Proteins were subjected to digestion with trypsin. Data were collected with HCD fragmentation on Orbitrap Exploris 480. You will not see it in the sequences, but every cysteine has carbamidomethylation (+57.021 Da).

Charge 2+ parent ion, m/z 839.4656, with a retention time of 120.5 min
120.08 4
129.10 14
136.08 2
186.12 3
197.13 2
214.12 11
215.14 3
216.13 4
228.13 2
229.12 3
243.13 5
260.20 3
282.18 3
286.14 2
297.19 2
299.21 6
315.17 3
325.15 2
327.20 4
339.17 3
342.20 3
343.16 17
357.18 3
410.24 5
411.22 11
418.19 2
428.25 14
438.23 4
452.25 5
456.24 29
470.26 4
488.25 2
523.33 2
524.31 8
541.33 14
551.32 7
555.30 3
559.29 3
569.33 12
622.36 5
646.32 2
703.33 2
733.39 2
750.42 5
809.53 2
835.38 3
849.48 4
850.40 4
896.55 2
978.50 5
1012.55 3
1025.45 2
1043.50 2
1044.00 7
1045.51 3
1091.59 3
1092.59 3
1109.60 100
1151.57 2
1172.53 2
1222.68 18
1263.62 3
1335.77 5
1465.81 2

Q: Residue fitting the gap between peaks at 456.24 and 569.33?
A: Subtraction gives 113.09, which matches the residue mass of leucine or isoleucine (L/I) (113.08).

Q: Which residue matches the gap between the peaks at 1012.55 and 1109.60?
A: The peaks are 97.05 apart, matching proline (P) with residue mass 97.05.

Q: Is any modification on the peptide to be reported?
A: No, none.

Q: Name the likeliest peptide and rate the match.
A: {"GGVELLPYVQASGFKL": "99%"}

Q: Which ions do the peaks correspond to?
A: immonium F = 120.08; immonium Y = 136.08; a3 = 186.12; b3 = 214.12; int EL-28 = 215.14; int VQ = 228.13; int VE = 229.12; int EL = 243.13; y2 = 260.20; int GVE = 286.14; a4 = 315.17; b4-18 = 325.15; int VEL = 342.20; b4 = 343.16; a5 = 428.25; b5-18 = 438.23; b5 = 456.24; int PYVQ = 488.25; a6 = 541.33; y5 = 551.32; y10(2+) = 555.30; int PYVQA = 559.29; b6 = 569.33; y6 = 622.36; int PYVQAS = 646.32; y7-17 = 733.39; y7 = 750.42; y8 = 849.48; y9 = 1012.55; y10-18 = 1091.59; y10-18 M+1 = 1092.59; y10 = 1109.60; y11 = 1222.68; y12 = 1335.77

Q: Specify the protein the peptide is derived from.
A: TerC family transmembrane efflux protein (RL2470, Q1MGG4, Rhizobium johnstonii), residues 193 to 208 (shared; other genes: 4).